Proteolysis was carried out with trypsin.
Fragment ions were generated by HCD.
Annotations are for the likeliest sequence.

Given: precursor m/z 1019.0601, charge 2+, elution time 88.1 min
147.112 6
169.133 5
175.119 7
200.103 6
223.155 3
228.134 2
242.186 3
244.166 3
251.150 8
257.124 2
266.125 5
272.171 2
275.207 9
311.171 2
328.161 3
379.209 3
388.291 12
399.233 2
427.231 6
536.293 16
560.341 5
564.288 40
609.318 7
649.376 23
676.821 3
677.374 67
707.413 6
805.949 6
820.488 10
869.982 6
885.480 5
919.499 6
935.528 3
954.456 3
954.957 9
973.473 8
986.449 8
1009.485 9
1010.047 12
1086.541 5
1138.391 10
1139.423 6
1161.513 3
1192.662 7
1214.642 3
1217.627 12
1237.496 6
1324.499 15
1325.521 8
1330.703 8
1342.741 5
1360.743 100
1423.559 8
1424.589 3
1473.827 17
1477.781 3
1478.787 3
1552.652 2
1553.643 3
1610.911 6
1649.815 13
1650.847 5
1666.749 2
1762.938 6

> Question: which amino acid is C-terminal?
That is lysine (K).

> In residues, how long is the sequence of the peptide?
A total of 21 residues.

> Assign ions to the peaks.
y1 at 147.112, y2 at 275.207, y3 at 388.291, y5 at 560.341, y6 at 707.413, y7 at 820.488, y8 at 935.528, y11 at 1192.662, y13 at 1360.743, y14 at 1473.827, y15 at 1610.911, y15²⁺ at 805.949, y17²⁺ at 869.982, y18²⁺ at 919.499, b3 at 200.103, b6 at 427.231, b7 at 564.288, b8 at 677.374, b14 at 1217.627, b14²⁺ at 609.318, b15 at 1330.703, b16 at 1477.781, b18 at 1649.815, b19 at 1762.938, y13-H2O at 1342.741, a6 at 399.233, a7 at 536.293, a8 at 649.376, parent-H2O²⁺ at 1010.047, internal HL-CO at 223.155, internal GAV at 228.134, internal LK at 242.186, internal HL at 251.150, internal GAH at 266.125, internal GAHL at 379.209, b16+i at 1478.787

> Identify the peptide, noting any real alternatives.
  AGAVGAHLPASGLDIFGDLKK (0.99)

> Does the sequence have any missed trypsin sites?
1, on the C-terminal side of K20.

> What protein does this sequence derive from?
Signal peptidase complex catalytic subunit SEC11C (SEC11C, Q9BY50), residues 4 to 24.

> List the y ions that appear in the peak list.
y1, y2, y3, y5, y6, y7, y8, y11, y13, y14, y15, y17 and y18.